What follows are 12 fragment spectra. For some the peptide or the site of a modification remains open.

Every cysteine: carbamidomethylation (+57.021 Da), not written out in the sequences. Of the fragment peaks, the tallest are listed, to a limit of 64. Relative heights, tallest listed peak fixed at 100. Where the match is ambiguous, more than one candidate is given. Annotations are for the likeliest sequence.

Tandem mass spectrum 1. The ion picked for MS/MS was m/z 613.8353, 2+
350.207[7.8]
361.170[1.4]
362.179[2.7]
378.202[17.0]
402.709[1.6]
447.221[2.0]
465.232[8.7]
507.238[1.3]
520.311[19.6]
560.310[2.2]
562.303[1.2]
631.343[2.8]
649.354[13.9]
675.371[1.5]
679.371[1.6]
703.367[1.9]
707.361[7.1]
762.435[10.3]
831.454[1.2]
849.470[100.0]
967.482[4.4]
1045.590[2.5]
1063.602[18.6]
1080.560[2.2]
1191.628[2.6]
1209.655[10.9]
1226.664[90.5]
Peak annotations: 350.207 a2; 378.202 b2; 402.709 b6++; 447.221 b3-H2O; 465.232 b3; 520.311 y4; 560.310 b4-H2O; 631.343 y5-H2O; 649.354 y5; 707.361 b5; 762.435 y6; 831.454 y7-H2O; 849.470 y7; 967.482 b7; 1045.590 y8-H2O; 1063.602 y8; 1080.560 b8; 1226.664 precursor
Candidate peptides:
1) YK[+86.0368]SIEPYLK: 90%
Modifications: hydroxyisobutyrylation on K2; Mass error: -2.8 ppm; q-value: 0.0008; Precursor neutral mass: 1225.656 Da

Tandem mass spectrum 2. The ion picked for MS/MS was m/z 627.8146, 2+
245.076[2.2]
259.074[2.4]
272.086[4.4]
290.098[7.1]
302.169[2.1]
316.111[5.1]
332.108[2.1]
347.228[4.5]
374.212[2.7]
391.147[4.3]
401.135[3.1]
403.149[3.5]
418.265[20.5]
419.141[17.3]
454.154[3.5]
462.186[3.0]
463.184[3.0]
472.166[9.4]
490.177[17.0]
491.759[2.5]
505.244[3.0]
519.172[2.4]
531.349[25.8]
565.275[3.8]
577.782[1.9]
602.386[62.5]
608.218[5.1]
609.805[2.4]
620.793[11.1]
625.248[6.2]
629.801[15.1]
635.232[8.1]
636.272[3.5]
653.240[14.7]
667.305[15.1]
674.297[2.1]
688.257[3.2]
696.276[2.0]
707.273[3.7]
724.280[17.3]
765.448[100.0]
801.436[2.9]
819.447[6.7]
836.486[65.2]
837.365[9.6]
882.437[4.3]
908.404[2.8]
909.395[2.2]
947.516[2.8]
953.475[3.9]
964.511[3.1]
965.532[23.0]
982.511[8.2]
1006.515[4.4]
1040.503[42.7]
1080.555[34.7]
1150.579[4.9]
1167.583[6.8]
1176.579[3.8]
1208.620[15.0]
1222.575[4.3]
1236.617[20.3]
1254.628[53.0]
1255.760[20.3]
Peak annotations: 245.076 DE internal; 272.086 b3-H2O; 290.098 b3; 316.111 DEA internal; 332.108 SDE internal; 347.228 y2; 391.147 a4; 418.265 y3; 419.141 b4; 462.186 a5; 472.166 b5-H2O; 490.177 b5; 531.349 y4; 602.386 y5; 625.248 a6; 635.232 b6-H2O; 653.240 b6; 724.280 b7; 765.448 y6; 836.486 y7; 837.365 b8; 908.404 b9; 947.516 y8-H2O; 965.532 y8; 1080.555 y9; 1167.583 y10
Candidate peptides:
1) SSDEAYAIAK[+72.0211]K: 90%
Modifications: lactylation on K10; Mass error: +0.6 ppm; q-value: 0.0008; Precursor neutral mass: 1253.615 Da

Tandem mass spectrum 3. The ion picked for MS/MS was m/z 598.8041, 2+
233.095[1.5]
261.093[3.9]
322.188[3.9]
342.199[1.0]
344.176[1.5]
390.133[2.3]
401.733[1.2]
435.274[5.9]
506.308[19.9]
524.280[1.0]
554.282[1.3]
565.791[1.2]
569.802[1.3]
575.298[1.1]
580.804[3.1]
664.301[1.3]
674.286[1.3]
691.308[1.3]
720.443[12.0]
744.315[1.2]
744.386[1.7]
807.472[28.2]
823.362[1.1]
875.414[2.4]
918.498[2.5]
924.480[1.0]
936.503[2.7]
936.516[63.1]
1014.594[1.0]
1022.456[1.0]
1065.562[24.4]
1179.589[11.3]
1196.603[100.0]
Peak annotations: 233.095 a2; 261.093 b2; 322.188 y2; 390.133 b3; 435.274 y3; 506.308 y4; 524.280 y8-H2O++; 691.308 b5; 720.443 y5; 744.315 b6-H2O; 807.472 y6; 875.414 b7; 918.498 y7-H2O; 936.516 y7; 1065.562 y8; 1196.603 precursor
Candidate peptides:
1) MEESK[+86.0368]ALFR: 90%
Modifications: hydroxyisobutyrylation on K5; Mass error: +2.5 ppm; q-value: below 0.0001; Precursor neutral mass: 1195.594 Da

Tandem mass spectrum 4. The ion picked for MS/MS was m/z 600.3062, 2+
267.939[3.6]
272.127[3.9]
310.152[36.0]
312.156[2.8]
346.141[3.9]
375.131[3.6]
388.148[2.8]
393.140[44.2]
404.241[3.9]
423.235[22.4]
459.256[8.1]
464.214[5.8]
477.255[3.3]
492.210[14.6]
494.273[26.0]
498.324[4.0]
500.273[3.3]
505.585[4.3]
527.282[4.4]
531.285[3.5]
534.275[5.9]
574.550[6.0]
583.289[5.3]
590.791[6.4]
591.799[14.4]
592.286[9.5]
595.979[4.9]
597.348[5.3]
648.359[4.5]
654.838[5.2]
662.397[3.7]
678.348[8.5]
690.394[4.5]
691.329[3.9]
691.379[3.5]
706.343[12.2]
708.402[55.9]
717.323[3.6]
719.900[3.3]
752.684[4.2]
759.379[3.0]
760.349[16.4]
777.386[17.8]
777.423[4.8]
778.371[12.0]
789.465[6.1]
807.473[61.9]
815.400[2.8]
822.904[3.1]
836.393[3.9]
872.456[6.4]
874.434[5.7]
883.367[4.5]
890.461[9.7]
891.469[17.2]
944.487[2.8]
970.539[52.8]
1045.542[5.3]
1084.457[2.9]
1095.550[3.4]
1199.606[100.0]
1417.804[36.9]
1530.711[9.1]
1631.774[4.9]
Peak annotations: 310.152 y3; 375.131 b3-H2O; 393.140 b3; 404.241 y7++; 423.235 y4; 464.214 a4; 477.255 y8-NH3++; 492.210 b4; 494.273 y5; 591.799 precursor-NH3++; 678.348 a5; 691.379 y6-NH3; 706.343 b5; 708.402 y6; 760.349 b6-NH3; 777.386 b6; 807.473 y7; 872.456 b7-H2O; 890.461 b7; 970.539 y8; 1199.606 precursor
Candidate peptides:
1) NDYVK[+86.0368]ALPGH: 90%
Modifications: hydroxyisobutyrylation on K5; Mass error: -0.3 ppm; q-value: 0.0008; Precursor neutral mass: 1198.598 Da

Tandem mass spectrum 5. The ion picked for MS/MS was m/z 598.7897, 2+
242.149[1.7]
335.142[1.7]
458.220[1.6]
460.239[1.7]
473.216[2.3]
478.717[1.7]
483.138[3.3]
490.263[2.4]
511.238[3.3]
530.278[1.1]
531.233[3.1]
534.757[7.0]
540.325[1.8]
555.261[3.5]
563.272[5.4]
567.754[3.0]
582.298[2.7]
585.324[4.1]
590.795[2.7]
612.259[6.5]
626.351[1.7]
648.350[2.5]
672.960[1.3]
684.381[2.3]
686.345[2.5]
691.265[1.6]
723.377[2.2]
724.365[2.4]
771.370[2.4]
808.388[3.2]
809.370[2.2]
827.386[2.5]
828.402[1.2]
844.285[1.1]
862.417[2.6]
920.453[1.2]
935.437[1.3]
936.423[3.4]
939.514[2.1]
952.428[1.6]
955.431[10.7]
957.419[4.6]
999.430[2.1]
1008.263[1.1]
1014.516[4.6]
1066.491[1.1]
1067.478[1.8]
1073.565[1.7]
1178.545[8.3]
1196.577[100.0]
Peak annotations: 242.149 b3; 534.757 y7++; 563.272 y8++; 585.324 b5; 612.259 y4; 809.370 y5-NH3; 955.431 y6; 1196.577 precursor
Candidate peptides:
1) AGLEK[+86.0368]NYCR: 90%
Modifications: hydroxyisobutyrylation on K5; Mass error: -0.6 ppm; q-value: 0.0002; Precursor neutral mass: 1195.565 Da

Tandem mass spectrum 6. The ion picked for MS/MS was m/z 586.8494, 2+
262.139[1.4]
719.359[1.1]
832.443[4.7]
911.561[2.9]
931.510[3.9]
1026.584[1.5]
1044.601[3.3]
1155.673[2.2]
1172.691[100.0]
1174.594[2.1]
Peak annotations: 262.139 y2; 719.359 y5; 832.443 y6; 911.561 b7; 931.510 y7; 1026.584 b8; 1044.601 y8; 1172.691 precursor
Candidate peptides:
1) KLVLQK[+86.0368]DDK: 85%
Modifications: hydroxyisobutyrylation on K6; Mass error: +2.6 ppm; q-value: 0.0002; Precursor neutral mass: 1171.684 Da

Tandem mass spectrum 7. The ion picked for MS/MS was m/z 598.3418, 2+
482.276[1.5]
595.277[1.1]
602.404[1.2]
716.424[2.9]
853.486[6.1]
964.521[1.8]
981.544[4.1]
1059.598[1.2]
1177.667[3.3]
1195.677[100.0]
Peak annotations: 482.276 y7-H2O++; 595.277 b5; 716.424 y5; 853.486 y6; 964.521 y7-NH3; 981.544 y7; 1195.677 precursor
Candidate peptides:
1) TLQHDK[+86.0368]LVR: 35%
Precursor neutral mass: 1194.669 Da

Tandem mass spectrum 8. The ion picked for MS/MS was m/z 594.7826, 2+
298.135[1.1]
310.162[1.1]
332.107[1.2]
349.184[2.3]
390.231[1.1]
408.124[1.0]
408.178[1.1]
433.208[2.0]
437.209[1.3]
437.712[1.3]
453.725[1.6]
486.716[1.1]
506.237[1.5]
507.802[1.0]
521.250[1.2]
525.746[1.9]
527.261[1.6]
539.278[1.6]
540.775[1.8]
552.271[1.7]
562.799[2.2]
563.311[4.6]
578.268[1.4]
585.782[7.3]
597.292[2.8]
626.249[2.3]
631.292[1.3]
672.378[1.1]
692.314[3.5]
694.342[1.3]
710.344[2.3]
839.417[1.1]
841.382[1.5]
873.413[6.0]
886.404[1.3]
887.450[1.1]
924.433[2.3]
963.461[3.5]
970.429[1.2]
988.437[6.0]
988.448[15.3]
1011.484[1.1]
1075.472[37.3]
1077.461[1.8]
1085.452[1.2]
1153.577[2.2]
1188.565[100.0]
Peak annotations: 298.135 b3-H2O; 349.184 y3; 437.209 y6++; 437.712 y6++ 13C; 563.311 y4; 585.782 precursor-H2O++; 626.249 b5; 710.344 y5; 873.413 y6; 970.429 y7-H2O; 988.437 y7; 1075.472 y8
Candidate peptides:
1) ISDYM[+15.9949]K[+86.0368]SSR: 90%
Modifications: oxidation on M5 and hydroxyisobutyrylation on K6; Mass error: +1.2 ppm; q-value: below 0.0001; Precursor neutral mass: 1187.551 Da

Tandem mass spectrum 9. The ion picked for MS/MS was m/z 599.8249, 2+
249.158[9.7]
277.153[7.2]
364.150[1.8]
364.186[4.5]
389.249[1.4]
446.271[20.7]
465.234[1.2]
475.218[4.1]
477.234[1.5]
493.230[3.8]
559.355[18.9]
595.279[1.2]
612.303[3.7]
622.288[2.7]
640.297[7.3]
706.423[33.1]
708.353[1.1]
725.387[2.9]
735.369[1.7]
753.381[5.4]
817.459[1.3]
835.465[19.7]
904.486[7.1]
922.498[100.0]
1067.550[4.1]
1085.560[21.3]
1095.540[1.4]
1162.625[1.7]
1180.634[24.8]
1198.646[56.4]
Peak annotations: 249.158 a2; 277.153 b2; 364.150 SEF internal; 364.186 b3; 389.249 y2; 446.271 y3; 465.234 a4; 475.218 b4-H2O; 477.234 SEFL internal; 493.230 b4; 559.355 y4; 612.303 a5; 622.288 b5-H2O; 640.297 b5; 706.423 y5; 725.387 a6; 735.369 b6-H2O; 753.381 b6; 817.459 y6-H2O; 835.465 y6; 904.486 y7-H2O; 922.498 y7; 1067.550 y8-H2O; 1085.560 y8; 1198.646 precursor
Candidate peptides:
1) LYSEFLGK[+86.0368]R: 90%
Modifications: hydroxyisobutyrylation on K8; Mass error: -3.4 ppm; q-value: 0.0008; Precursor neutral mass: 1197.635 Da

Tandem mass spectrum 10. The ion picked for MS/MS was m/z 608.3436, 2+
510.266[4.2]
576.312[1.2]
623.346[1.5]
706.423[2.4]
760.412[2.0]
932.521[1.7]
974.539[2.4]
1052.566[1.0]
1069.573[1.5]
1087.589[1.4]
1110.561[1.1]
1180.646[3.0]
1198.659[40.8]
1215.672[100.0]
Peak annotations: 510.266 y4; 576.312 b4-NH3; 623.346 y5; 706.423 b5; 760.412 y6; 932.521 b7; 974.539 y7; 1052.566 b8-NH3; 1069.573 b8
Candidate peptides:
1) QIK[+86.0368]HIPEHK: 40%
Precursor neutral mass: 1214.673 Da

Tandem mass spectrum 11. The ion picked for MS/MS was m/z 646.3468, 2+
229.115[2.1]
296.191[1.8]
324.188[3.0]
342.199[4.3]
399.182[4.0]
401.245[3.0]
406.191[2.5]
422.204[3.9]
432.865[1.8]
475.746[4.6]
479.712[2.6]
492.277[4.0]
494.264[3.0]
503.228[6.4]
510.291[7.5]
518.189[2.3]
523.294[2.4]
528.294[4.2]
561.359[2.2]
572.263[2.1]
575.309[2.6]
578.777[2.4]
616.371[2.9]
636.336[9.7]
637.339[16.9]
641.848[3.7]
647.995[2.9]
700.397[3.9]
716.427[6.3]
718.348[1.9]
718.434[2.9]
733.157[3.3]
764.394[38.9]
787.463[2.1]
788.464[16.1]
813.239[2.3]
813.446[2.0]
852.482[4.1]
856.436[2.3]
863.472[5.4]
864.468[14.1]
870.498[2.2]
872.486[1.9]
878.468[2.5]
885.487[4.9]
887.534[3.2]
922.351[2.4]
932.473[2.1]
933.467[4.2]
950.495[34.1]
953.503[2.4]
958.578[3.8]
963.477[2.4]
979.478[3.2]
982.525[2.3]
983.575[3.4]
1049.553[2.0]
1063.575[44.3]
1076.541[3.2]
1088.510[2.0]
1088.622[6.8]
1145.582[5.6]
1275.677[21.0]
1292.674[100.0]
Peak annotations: 229.115 b2; 324.188 b3-H2O; 342.199 b3; 422.204 y3; 475.746 y7++; 510.291 b5-H2O; 523.294 y8-H2O++; 528.294 b5; 636.336 y4; 637.339 precursor-H2O++; 700.397 y5-CH4SO; 764.394 y5; 852.482 b7-H2O; 863.472 y6; 870.498 b7; 932.473 y7-H2O; 933.467 y7-NH3; 950.495 y7; 1063.575 y8; 1145.582 b9
Candidate peptides:
1) EVLSVQK[+86.0368]QM[+15.9949]K: 90%
Modifications: hydroxyisobutyrylation on K7 and oxidation on M9; Mass error: -4.9 ppm; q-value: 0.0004; Precursor neutral mass: 1290.679 Da

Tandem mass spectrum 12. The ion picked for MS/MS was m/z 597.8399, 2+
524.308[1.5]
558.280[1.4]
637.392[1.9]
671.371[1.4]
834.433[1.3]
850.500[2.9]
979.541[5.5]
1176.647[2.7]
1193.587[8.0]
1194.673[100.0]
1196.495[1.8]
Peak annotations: 524.308 y3; 558.280 b5; 637.392 y4; 671.371 b6; 834.433 b7; 850.500 y6; 979.541 y7; 1194.673 precursor
Candidate peptides:
1) SKENVLYK[+86.0368]K: 40%
Precursor neutral mass: 1193.665 Da

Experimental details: This sample is of Mus musculus origin. Kidney tissue ground in liquid nitrogen and lysed in 8 M urea with deacetylase inhibitors (NAM, TSA). Proteins reduced with DTT, alkylated with iodoacetamide and digested with trypsin. Lactyl-lysine peptides enriched, analysed by LC-MS/MS on a timsTOF Pro. Protease for the digest: trypsin. Measured on timsTOF Pro. The peak lists were processed by MaxQuant, which moves fragments of known charge to their 1+ m/z.